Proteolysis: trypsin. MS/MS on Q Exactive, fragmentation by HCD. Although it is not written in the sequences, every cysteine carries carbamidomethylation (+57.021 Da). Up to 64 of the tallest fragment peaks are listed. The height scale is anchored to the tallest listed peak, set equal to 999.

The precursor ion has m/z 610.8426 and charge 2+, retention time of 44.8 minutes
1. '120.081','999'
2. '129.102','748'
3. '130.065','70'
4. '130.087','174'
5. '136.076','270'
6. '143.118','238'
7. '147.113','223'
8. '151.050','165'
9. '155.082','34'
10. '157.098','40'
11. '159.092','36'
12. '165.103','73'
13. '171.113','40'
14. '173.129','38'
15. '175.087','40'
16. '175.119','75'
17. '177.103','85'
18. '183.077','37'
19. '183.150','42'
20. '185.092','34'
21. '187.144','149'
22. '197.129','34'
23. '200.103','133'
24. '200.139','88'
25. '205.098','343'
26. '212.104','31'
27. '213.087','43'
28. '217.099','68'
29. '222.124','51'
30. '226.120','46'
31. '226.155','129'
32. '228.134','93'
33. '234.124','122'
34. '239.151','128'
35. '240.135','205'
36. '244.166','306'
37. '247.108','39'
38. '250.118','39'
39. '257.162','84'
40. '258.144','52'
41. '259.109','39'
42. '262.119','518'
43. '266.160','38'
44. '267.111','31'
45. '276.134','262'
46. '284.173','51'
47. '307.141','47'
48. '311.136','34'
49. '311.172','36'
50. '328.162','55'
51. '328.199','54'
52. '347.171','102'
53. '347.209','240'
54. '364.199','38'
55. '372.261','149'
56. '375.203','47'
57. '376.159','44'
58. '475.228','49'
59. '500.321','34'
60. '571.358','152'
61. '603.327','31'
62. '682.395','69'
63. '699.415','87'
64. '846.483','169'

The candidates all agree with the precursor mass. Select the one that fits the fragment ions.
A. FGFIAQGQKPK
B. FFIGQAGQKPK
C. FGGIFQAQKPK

C, which is FGGIFQAQKPK. b and y ions matched to peaks: 5 for A, 4 for B and 10 for C.

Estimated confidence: 99%
Annotation:
  147.113 y1
  244.166 y2
  372.261 y3
  500.321 y4
  571.358 y5
  699.415 y6
  846.483 y7
  205.098 b2
  262.119 b3
  375.203 b4
  129.102 y1-18
  130.087 y1-17
  226.155 y2-18
  682.395 y6-17
  177.103 a2
  234.124 a3
  347.209 a4
  143.118 internal GI-28
  171.113 internal GI
  200.103 internal QA
  228.134 internal GGI
  257.162 internal QK
  276.134 internal FQ
  328.162 internal QAQ
  328.199 internal AQK
  347.171 internal FQA
  475.228 internal FQAQ
  120.081 imm. F